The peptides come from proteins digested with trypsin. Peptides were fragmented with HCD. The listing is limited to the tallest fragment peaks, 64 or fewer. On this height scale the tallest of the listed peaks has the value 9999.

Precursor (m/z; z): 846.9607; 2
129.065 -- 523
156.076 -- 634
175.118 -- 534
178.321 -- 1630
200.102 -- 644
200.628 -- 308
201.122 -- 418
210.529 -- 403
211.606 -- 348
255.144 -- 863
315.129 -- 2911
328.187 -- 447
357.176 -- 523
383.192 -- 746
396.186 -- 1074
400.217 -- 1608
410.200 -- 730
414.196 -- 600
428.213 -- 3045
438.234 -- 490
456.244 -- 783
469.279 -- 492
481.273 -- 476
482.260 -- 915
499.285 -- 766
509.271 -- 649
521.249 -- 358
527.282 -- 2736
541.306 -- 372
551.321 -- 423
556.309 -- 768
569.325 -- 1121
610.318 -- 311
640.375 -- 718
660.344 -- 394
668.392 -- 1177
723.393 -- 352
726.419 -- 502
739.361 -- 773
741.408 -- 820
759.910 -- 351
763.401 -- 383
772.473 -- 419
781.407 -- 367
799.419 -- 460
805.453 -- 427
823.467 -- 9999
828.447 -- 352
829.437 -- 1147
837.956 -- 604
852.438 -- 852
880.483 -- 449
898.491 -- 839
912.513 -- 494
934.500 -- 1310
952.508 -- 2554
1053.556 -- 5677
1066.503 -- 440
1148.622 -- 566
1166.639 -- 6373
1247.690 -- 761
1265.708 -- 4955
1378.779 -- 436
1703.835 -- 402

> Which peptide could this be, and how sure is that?
GAADIVLTEPGLSTIVH
Reliability: very strong
Next best: none

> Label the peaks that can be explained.
y1 (156.076) | y2 (255.144) | y4 (469.279) | y5 (556.309) | y7 (726.419) | y8 (823.467) | y9 (952.508) | y10 (1053.556) | y11 (1166.639) | y12 (1265.708) | y13 (1378.779) | b2 (129.065) | b3 (200.102) | b4 (315.129) | b5 (428.213) | b6 (527.282) | b8 (741.408) | y8-H2O (805.453) | y9-H2O (934.500) | y11-H2O (1148.622) | y12-H2O (1247.690) | b5-H2O (410.200) | b6-H2O (509.271) | b8-H2O (723.393) | b9-H2O (852.438) | a5 (400.217) | a6 (499.285) | prec-H2O++ (837.956) | int LS (201.122) | int DIV (328.187) | int PGLST (456.244) | int PGLSTI (569.325)

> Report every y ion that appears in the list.
y1, y2, y4, y5, y7, y8, y9, y10, y11, y12 and y13.

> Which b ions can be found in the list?
b2, b3, b4, b5, b6 and b8.

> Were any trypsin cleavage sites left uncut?
No site was missed.

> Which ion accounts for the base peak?
Identity of m/z 823.467: y8 - the last 8 residues (PGLSTIVH), charge 1+.